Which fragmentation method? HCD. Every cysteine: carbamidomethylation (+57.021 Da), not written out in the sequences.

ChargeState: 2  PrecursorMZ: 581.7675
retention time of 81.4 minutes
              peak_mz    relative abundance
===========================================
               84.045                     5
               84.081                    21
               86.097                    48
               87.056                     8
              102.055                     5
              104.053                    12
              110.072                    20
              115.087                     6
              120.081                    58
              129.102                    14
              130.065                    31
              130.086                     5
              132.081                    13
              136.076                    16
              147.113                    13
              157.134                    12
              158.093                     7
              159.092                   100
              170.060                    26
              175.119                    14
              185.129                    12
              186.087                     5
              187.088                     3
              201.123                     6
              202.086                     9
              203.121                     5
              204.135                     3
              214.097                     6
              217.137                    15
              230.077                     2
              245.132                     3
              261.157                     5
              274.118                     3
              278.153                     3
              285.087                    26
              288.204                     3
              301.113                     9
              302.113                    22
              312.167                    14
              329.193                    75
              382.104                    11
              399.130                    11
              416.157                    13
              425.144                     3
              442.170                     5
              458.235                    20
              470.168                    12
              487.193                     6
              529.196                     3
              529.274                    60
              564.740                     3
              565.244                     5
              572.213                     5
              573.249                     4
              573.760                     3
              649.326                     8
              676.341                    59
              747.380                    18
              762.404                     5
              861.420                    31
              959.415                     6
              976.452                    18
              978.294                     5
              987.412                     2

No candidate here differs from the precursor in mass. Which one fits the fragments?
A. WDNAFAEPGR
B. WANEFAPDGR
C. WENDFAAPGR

WDNAFAEPGR, labeled A. Tally of matched b and y ions: 11 for A, 2 for B and 3 for C.

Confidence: 99%
Peak assignments: 175.119 y1+, 329.193 y3+, 458.235 y4+, 529.274 y5+, 676.341 y6+, 747.380 y7+, 861.420 y8+, 976.452 y9+, 302.113 b2+, 416.157 b3+, 487.193 b4+, 158.093 y1-NH3+, 312.167 y3-NH3+, 959.415 y9-NH3+, 399.130 b3-NH3+, 470.168 b4-NH3+, 274.118 a2+, 573.249 p-NH3++, 186.087 int NA, 230.077 int DN, 301.113 int DNA, 84.045 immonium E-H2O, 87.056 immonium N, 102.055 immonium E, 120.081 immonium F, 159.092 immonium W